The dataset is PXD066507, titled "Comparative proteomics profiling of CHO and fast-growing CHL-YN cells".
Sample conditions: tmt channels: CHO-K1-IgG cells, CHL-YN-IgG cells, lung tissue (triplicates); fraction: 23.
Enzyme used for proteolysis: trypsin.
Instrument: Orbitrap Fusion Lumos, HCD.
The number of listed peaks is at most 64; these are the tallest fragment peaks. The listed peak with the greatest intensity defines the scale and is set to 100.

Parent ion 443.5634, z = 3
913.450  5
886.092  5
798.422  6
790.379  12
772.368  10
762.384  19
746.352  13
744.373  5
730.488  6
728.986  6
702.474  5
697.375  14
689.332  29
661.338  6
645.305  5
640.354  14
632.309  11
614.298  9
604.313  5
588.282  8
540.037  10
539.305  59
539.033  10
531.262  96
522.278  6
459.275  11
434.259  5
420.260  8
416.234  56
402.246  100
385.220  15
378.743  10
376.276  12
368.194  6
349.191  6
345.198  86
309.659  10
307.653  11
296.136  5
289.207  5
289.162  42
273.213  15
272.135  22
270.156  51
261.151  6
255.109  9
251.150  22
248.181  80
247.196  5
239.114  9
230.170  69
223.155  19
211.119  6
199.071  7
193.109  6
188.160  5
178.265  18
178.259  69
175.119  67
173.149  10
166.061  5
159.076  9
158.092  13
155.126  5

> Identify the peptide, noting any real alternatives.
(+229.16)-N(+0.98)ADTGTHLNR, very high

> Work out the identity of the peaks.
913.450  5 y8+
886.092  5 none
798.422  6 y7+
790.379  12 b6+
772.368  10 b6-H2O+
762.384  19 a6+
746.352  13 none
744.373  5 none
730.488  6 none
728.986  6 none
702.474  5 none
697.375  14 y6+
689.332  29 b5+
661.338  6 a5+
645.305  5 none
640.354  14 y5+
632.309  11 b4+
614.298  9 b4-H2O+
604.313  5 a4+
588.282  8 none
540.037  10 none
539.305  59 y4+
539.033  10 none
531.262  96 b3+
522.278  6 y4-NH3+
459.275  11 none
434.259  5 none
420.260  8 none
416.234  56 b2+
402.246  100 y3+
385.220  15 y3-NH3+
378.743  10 none
376.276  12 none
368.194  6 none
349.191  6 y6++
345.198  86 b1+
309.659  10 none
307.653  11 none
296.136  5 internal GTH
289.207  5 none
289.162  42 y2+
273.213  15 none
272.135  22 y2-NH3+
270.156  51 y4++
261.151  6 none
255.109  9 none
251.150  22 internal HL
248.181  80 none
247.196  5 none
239.114  9 internal TH
230.170  69 cleaved tag
223.155  19 internal HL-CO
211.119  6 internal TH-CO
199.071  7 none
193.109  6 none
188.160  5 none
178.265  18 none
178.259  69 none
175.119  67 y1+
173.149  10 none
166.061  5 none
159.076  9 internal TG
158.092  13 y1-NH3+
155.126  5 none